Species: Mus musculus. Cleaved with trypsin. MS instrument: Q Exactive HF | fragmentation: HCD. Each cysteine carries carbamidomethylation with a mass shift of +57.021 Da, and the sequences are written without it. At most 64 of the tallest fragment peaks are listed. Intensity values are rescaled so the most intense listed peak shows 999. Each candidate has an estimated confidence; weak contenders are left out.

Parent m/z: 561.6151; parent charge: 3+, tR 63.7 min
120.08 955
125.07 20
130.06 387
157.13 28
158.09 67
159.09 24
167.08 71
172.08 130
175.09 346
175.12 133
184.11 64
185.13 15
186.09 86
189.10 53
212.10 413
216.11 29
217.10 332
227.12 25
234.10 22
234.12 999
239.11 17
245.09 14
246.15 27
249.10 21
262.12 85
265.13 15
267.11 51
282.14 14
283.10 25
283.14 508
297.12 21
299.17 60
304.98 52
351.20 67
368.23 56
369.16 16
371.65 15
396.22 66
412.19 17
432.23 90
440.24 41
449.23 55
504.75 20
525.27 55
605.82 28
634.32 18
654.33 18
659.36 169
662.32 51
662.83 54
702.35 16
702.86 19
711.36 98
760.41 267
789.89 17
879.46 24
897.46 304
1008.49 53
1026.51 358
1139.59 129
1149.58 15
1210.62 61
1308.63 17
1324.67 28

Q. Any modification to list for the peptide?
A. No modifications to list.

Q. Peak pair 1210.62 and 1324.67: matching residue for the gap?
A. It works out to 114.05, which fits asparagine (N) (residue mass 114.04).

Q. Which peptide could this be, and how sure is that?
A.
1. NFPNAIEHTVQWAR, probability 0.99

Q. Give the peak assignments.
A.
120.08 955 imm(F)
125.07 20 ?
130.06 387 ?
157.13 28 AI-CO internal
158.09 67 y1-NH3
159.09 24 imm(W)
167.08 71 ?
172.08 130 ?
175.09 346 ?
175.12 133 y1
184.11 64 PN-CO internal
185.13 15 AI internal
186.09 86 NA internal
189.10 53 ?
212.10 413 PN internal
216.11 29 ?
217.10 332 ?
227.12 25 ?
234.10 22 ?
234.12 999 a2
239.11 17 HT internal
245.09 14 b2-NH3
246.15 27 y2
249.10 21 EH-H2O internal
262.12 85 b2
265.13 15 ?
267.11 51 EH internal
282.14 14 ?
283.10 25 ?
283.14 508 PNA internal
297.12 21 ?
299.17 60 NAI internal
304.98 52 ?
351.20 67 ?
368.23 56 ?
369.16 16 ?
371.65 15 ?
396.22 66 PNAI internal
412.19 17 ?
432.23 90 y3
440.24 41 ?
449.23 55 y7²⁺
504.75 20 y8-H2O²⁺
525.27 55 PNAIE internal
605.82 28 y10²⁺
634.32 18 ?
654.33 18 y11-NH3²⁺
659.36 169 y5
662.32 51 PNAIEH internal
662.83 54 y11²⁺
702.35 16 y12-H2O²⁺
702.86 19 y12-NH3²⁺
711.36 98 y12²⁺
760.41 267 y6
789.89 17 ?
879.46 24 y7-H2O
897.46 304 y7
1008.49 53 y8-H2O
1026.51 358 y8
1139.59 129 y9
1149.58 15 ?
1210.62 61 y10
1308.63 17 ?
1324.67 28 y11

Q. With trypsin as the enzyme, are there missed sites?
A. None were missed.